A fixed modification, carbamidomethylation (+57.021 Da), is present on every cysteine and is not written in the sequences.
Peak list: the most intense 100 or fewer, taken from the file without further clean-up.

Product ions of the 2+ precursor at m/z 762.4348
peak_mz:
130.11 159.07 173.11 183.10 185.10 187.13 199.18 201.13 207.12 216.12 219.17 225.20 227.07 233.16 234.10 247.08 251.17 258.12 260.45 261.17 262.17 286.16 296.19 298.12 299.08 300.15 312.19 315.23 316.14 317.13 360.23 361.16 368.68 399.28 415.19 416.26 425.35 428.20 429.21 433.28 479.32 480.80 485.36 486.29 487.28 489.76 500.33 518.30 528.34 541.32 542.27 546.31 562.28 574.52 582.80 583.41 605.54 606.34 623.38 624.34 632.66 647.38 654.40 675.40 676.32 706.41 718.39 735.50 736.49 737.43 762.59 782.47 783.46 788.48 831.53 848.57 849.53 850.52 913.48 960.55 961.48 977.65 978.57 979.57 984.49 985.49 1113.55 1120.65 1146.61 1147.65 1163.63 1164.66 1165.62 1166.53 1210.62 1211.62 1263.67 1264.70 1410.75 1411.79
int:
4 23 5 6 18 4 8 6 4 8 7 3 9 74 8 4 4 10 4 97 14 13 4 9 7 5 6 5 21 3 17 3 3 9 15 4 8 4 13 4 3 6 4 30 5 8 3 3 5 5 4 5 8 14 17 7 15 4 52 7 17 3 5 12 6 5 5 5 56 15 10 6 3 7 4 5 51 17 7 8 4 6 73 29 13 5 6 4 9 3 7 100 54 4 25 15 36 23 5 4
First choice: LFVWEILHSTIR(+10.01)
How sure: near certain
Mods: a heavy SILAC label on R12; Formula: C67[13C]6H112N14[15N]4O17; Mass error: +1.0 ppm; Share of listed intensity explained: 68%; Source protein: Nuclear cap-binding protein subunit 1 (NCBP1, Q09161); Order not shown by the fragments: none
Assigned peaks: 159.07: immonium W, 185.10: y1, 233.16: a2, 261.17: b2, 298.12: y2, 360.23: b3, 361.16: b3 iso1, 399.28: y3, 425.35: y7++, 486.29: y4, 487.28: y4 iso1, 489.76: y8++, 518.30: a4, 528.34: b4-H2O, 546.31: b4, 582.80: y9++, 623.38: y5, 624.34: y5 iso1, 632.66: y10++, 647.38: a5, 675.40: b5, 676.32: b5 iso1, 718.39: y6-H2O, 736.49: y6, 737.43: y6 iso1, 788.48: b6, 831.53: y7-H2O, 849.53: y7, 850.52: y7 iso1, 960.55: y8-H2O, 978.57: y8, 979.57: y8 iso1, 1146.61: y9-H2O, 1164.66: y9, 1165.62: y9 iso1, 1263.67: y10, 1264.70: y10 iso1, 1410.75: y11, 1411.79: y11 iso1

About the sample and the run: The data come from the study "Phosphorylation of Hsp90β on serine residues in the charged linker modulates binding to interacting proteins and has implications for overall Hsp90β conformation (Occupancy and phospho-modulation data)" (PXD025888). The sample originates from Homo sapiens. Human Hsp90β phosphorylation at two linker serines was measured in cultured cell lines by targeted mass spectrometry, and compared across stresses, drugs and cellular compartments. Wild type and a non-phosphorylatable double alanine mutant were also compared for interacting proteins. What were the spectra measured on? Orbitrap Fusion. Low-resolution MS/MS; allow 0.5 m/z on fragment masses.